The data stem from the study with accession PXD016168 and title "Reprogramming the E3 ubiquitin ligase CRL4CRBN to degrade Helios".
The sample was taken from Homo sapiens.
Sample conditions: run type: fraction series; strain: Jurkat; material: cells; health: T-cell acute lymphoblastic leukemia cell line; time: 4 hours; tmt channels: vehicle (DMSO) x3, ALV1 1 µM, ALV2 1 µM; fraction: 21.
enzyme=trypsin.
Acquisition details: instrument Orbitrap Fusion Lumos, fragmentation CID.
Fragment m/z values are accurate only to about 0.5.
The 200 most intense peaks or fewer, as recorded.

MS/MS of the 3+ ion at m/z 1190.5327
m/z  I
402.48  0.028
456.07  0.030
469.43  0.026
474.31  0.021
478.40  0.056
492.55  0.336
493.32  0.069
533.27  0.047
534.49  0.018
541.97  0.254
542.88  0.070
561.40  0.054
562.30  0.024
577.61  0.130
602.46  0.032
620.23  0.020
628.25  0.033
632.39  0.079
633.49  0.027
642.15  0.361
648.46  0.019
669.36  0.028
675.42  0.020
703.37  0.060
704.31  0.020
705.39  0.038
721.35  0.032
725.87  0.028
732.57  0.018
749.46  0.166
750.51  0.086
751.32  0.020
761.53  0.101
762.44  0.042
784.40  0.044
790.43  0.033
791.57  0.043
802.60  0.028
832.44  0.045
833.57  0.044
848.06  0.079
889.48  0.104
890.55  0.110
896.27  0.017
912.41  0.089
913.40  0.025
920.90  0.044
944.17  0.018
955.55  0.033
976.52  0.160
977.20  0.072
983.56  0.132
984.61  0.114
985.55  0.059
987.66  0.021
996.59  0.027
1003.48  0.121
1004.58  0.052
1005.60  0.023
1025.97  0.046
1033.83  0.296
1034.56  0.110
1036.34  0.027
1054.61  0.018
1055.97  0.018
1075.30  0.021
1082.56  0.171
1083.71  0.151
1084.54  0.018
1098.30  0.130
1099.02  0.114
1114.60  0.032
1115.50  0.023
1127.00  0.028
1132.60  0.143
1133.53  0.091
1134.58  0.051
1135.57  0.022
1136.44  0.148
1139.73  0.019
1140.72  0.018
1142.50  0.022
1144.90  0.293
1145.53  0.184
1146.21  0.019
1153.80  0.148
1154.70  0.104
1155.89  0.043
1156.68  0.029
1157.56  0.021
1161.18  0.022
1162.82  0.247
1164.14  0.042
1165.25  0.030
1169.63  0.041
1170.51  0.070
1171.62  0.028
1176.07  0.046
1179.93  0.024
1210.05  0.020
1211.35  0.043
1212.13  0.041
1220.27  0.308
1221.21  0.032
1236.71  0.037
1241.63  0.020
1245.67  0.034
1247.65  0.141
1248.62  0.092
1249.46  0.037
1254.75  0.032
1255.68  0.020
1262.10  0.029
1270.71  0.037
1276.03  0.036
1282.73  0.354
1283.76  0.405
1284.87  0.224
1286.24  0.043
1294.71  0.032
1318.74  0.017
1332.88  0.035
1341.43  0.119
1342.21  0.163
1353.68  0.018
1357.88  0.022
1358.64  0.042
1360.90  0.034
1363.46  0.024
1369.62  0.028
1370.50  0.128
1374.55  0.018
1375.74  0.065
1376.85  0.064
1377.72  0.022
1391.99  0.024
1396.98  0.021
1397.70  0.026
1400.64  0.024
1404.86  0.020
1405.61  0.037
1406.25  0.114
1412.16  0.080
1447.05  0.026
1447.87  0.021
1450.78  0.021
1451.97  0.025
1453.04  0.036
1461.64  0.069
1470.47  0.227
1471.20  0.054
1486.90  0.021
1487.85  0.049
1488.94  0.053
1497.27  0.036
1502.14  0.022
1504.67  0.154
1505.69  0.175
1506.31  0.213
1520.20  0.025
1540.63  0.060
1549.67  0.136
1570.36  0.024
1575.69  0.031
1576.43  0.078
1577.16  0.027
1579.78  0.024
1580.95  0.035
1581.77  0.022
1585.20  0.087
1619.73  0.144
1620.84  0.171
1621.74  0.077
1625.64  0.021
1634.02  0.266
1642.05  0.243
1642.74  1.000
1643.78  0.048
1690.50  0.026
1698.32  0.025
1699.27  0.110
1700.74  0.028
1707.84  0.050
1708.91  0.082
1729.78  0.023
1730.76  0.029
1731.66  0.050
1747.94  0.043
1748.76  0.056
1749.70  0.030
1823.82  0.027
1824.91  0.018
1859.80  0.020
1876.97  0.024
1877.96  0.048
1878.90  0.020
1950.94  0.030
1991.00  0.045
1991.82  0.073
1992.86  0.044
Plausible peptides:
1. (tmt)-TAMS(fo)TPHVAEPAENEQDEQDENGAEASADLR (fair, 65%)
2. (tmt)-TAMST(fo)PHVAEPAENEQDEQDENGAEASADLR (speculative, 15%)
3. (tmt)-T(fo)AMSTPHVAEPAENEQDEQDENGAEASADLR (speculative, 5%)
From protein: Moesin (MSN, P26038)
Residues: 465-495
Observed mass: 3568.576 Da
Fragment matches (first sequence): 474.31 (y4) | 492.55 (b7++) | 533.27 (b3) | 541.97 (b8++) | 561.40 (y5) | 562.30 (y5 13C) | 577.61 (b9++) | 632.39 (y6) | 633.49 (y6 13C) | 642.15 (b10++) | 648.46 (b4) | 749.46 (b5) | 750.51 (b5 13C) | 761.53 (y7) | 762.44 (y7 13C) | 832.44 (y8) | 889.48 (y9) | 912.41 (b15++) | 983.56 (b7) | 1003.48 (y10) | 1004.58 (y10 13C) | 1033.83 (b17++) | 1082.56 (b8) | 1098.30 (b18++) | 1132.60 (y11) | 1133.53 (y11 13C) | 1144.90 (y21++) | 1247.65 (y12) | 1248.62 (y12 13C) | 1282.73 (b10) | 1283.76 (b21++) | 1341.43 (b22++) | 1375.74 (y13) | 1376.85 (y13 13C) | 1450.78 (b12) | 1504.67 (y14) | 1579.78 (b13) | 1619.73 (y15) | 1642.05 (b29++) | 1747.94 (y16) | 1748.76 (y16 13C) | 1876.97 (y17) | 1950.94 (b16) | 1991.00 (y18)